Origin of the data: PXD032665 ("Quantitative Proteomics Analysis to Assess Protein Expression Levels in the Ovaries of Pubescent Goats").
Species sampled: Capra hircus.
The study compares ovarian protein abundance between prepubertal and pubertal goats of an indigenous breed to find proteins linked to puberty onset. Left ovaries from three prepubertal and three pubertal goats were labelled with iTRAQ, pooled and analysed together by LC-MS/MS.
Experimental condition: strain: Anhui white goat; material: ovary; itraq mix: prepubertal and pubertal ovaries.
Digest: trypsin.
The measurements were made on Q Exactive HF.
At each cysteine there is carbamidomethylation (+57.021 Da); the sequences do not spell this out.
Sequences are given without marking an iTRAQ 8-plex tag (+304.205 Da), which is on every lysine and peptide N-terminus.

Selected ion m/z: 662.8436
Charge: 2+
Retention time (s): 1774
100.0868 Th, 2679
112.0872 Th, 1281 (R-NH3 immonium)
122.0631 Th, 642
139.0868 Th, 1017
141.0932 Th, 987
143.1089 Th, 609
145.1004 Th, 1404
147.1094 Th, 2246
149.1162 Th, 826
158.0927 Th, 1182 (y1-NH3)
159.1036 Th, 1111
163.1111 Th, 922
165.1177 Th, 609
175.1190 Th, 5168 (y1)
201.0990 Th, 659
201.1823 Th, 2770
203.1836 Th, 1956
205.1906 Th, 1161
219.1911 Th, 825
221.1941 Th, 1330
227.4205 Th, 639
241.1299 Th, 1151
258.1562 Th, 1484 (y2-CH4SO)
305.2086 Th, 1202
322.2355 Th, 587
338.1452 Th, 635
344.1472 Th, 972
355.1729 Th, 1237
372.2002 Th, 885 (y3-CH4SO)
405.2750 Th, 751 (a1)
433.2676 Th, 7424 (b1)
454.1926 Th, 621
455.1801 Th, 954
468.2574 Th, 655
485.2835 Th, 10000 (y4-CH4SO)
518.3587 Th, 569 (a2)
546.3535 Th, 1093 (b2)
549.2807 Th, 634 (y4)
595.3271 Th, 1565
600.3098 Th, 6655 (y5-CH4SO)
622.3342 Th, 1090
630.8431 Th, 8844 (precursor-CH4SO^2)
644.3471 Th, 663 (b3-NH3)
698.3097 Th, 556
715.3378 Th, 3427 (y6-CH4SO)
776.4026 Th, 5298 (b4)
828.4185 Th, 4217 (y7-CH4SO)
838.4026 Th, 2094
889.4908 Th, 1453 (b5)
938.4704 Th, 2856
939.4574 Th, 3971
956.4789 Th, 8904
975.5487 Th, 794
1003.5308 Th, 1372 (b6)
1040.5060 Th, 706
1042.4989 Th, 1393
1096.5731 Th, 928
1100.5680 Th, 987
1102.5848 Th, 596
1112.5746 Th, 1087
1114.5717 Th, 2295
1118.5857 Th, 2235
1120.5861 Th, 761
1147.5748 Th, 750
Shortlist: {"QLDDLNM[Oxidation]R": "99%"}
Theoretical neutral mass: 1323.6760 Da
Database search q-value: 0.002
Precursor neutral mass: 1323.673 Da